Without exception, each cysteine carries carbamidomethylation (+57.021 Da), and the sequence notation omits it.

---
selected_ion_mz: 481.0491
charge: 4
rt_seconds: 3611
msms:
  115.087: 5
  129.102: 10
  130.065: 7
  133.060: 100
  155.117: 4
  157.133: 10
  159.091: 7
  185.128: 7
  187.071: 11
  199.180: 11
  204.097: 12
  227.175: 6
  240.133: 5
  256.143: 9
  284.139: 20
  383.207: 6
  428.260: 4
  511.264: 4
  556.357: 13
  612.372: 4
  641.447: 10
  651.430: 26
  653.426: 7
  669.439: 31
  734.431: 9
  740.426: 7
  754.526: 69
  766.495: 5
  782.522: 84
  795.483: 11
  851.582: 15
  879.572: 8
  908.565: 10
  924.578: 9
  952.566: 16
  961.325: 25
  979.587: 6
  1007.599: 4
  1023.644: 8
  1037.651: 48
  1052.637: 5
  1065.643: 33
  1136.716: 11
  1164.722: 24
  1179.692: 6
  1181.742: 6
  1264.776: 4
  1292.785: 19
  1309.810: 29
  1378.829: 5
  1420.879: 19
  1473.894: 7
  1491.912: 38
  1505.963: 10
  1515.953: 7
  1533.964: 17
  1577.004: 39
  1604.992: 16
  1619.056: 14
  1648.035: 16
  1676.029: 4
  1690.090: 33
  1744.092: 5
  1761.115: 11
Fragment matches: 133.060 is y1+, 157.133 is LA-CO internal, 159.091 is imm(W), 185.128 is LA internal, 187.071 is y2-NH3+, 199.180 is LI-CO internal, 204.097 is y2+, 227.175 is LI internal, 256.143 is PW-CO internal, 284.139 is PW internal, 383.207 is PWV internal, 428.260 is b4+, 511.264 is PWVQ internal, 556.357 is b5+, 612.372 is y6-NH3+, 641.447 is a6+, 651.430 is b6-H2O+, 669.439 is b6+, 740.426 is y7-NH3+, 754.526 is a7+, 782.522 is b7+, 851.582 is a8+, 879.572 is b8+, 1065.643 is b9+, 1164.722 is b10+, 1292.785 is b11+, 1420.879 is b12+, 1505.963 is a13+, 1515.953 is b13-H2O+, 1533.964 is b13+, 1676.029 is y15-H2O+
Peptide: ARVTKLIPWVQKILAAN (prob. 99%)
Modifications: none; Calculated mass: 1920.1673 Da; Precursor error: +0.0 ppm; Share of listed intensity explained: 58%; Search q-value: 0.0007; Protein: Chymotrypsinogen B (CTRB1, P17538); Taxon: Homo sapiens; Stretches of unproven order: A1-T4, L14-A15

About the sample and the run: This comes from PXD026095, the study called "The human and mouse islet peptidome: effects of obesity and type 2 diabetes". Species listed for the study: Homo sapiens and Mus musculus. No protease digestion was performed before the peptides were measured. Spectra were acquired on Q Exactive.